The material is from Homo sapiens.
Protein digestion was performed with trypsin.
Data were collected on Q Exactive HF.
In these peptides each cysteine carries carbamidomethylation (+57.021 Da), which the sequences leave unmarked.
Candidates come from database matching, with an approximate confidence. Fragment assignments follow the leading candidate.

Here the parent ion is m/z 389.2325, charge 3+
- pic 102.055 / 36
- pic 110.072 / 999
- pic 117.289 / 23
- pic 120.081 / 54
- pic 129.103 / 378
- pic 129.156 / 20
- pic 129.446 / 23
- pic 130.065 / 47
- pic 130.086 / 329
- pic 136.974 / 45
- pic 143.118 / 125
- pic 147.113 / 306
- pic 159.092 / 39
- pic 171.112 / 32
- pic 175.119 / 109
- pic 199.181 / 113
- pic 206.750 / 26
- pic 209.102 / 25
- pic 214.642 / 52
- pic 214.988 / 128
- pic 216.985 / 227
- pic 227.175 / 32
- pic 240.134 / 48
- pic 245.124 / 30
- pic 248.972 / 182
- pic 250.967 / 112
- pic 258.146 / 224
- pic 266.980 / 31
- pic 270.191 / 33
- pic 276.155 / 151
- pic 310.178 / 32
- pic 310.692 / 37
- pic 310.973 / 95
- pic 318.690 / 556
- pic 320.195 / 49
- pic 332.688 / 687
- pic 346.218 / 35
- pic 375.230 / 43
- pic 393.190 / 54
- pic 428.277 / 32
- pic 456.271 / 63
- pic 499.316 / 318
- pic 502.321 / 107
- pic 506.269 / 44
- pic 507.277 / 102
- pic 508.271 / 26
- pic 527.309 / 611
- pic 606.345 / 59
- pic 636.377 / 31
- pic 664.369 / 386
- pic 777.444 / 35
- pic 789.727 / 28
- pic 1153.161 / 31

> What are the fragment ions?
ion	m/z
E immonium	102.06
H immonium	110.07
y1-H2O	129.10
y1-NH3	130.09
y1	147.11
W immonium	159.09
int(LI-CO)	199.18
int(AH)	209.10
int(LI)	227.18
y2-H2O	258.15
b2	270.19
y2	276.16
y5 2+	320.20
b5 2+	332.69
a3	428.28
b3	456.27
a4	499.32
y4	502.32
b4	527.31
a5	636.38
b5	664.37
b6	777.44

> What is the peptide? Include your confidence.
RLWAHLIEK - 99%

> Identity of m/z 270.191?
You are looking at b2 at m/z 270.191, which corresponds to the first 2 residues (RL), charge 1+.

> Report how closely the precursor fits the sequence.
Error -0.9 ppm vs. calculated m/z 389.2329.

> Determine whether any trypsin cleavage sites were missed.
Count: 1. Location: after R1.

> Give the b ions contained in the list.
b2, b3, b4, b5 and b6.